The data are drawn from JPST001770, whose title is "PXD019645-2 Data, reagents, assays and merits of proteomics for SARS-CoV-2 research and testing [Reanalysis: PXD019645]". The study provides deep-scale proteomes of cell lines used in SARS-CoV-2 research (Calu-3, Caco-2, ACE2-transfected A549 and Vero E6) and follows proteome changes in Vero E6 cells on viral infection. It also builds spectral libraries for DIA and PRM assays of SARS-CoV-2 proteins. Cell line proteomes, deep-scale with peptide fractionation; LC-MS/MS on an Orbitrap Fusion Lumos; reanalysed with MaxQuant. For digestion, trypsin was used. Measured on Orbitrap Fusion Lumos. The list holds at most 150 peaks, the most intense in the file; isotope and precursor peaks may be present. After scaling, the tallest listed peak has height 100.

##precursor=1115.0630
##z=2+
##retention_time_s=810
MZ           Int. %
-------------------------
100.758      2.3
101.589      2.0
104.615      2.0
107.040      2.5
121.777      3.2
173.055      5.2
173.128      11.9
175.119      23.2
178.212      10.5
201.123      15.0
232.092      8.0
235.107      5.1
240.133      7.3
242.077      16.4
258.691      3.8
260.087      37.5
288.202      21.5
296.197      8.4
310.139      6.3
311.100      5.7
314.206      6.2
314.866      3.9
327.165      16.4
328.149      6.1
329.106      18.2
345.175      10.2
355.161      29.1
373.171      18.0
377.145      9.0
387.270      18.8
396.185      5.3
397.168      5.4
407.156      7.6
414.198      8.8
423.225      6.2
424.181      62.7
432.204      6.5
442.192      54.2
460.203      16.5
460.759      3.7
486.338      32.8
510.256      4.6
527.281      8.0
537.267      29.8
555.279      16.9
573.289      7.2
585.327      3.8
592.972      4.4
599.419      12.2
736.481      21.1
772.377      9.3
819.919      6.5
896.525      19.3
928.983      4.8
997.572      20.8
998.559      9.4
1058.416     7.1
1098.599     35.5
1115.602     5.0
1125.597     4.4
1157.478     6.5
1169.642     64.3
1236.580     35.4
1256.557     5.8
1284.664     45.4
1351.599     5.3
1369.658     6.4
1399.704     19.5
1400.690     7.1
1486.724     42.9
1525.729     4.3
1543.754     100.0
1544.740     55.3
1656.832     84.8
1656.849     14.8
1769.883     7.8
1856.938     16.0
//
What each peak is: 1543.754: y14, 1656.832: y15, 1169.642: y10, 442.192: b5-H2O, 1284.664: y11, 1486.724: y13, 260.087: b3, 1098.599: y9, 486.338: y4, 355.161: b4-H2O, 175.119: y1, 288.202: y2, 736.481: y6, 1399.704: y12, 387.270: y3, 373.171: b4, 555.279: b6-H2O, 460.203: b5, 242.077: b3-H2O, 1856.938: y17, 201.123: internal SI, 599.419: y5, 173.128: internal SI-CO, 345.175: a4, 772.377: y14++, 296.197: internal ISI-H2O, 232.092: a3, 573.289: b6, 432.204: a5, 819.919: y15-H2O++, 314.206: internal ISI, 173.055: b2, 928.983: y17++, 1525.729: y14-H2O, 585.327: y10++
Candidates, best first:
  DGSISILGSDDATTC(cam)HIVVLR	near certain
Molecular formula: C93H157N27O34S; Calculated mass: 2228.1107 Da; Matched intensity: 64%